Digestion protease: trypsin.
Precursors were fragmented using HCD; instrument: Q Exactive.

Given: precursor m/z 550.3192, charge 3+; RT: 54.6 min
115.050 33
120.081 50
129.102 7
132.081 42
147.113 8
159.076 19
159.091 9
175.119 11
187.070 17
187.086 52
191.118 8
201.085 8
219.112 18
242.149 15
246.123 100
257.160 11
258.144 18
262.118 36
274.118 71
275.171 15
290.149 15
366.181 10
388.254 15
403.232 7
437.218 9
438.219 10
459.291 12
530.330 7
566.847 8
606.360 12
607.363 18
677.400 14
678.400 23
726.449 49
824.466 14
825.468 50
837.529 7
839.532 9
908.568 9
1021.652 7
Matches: {"DAAEIQLATHLVVLR": "90%"}
Molecular formula: C73H125N21O22
Monoisotopic mass: 1647.9308 Da
Mass error: +3.0 ppm
Backbone bonds with an ion: 5 of 14
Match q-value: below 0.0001
Precursor neutral mass: 1647.936 Da
Assigned peaks: 159.076: a2 | 175.119: y1 | 187.070: b2 | 566.847: y10-NH3++ | 837.529: y7 | 908.568: y8 | 1021.652: y9